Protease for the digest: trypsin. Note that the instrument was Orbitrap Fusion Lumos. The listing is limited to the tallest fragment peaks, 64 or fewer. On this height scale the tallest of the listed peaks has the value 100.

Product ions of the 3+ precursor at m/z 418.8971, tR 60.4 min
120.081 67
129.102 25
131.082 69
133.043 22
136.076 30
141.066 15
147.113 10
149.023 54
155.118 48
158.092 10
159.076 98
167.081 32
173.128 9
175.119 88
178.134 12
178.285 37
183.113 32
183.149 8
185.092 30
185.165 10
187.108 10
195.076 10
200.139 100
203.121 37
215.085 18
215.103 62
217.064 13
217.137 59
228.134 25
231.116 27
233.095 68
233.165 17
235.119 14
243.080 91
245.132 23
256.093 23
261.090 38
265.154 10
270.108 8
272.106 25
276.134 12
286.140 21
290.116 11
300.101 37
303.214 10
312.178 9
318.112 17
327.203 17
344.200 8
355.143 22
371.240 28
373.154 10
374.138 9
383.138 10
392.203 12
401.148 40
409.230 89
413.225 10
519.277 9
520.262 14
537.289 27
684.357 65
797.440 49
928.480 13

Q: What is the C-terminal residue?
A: Arginine, written R.

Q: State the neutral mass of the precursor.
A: Neutral mass = 3 × (m/z − 1.00728) = 1253.669 Da.

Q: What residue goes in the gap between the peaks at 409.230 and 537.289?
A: Gap: 128.059 | Match: glutamine (Q) | Residue mass: 128.059

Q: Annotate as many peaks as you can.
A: 175.12 -> y1, 312.18 -> y2, 409.23 -> y3, 537.29 -> y4, 684.36 -> y5, 797.44 -> y6, 928.48 -> y7, 228.13 -> b2, 327.20 -> b3, 158.09 -> y1-17, 392.20 -> y3-17, 519.28 -> y4-18, 520.26 -> y4-17, 200.14 -> a2, 413.23 -> p-17^3+, 344.20 -> LVM internal, 120.08 -> imm(F)

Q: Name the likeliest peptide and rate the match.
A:
  NLVMLFQPHR (secure, 99%)

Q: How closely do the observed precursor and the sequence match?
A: Taking 418.8974 as the calculated m/z, the error equals -0.7 ppm.

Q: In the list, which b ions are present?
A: b2 and b3.

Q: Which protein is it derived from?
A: UDP-N-acetylmuramate--L-alanine ligase (murC, P65471), residues 374 to 383.

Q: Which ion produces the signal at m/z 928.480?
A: The annotation at m/z 928.480 is y7, which stands for the last 7 residues (MLFQPHR), charge 1+.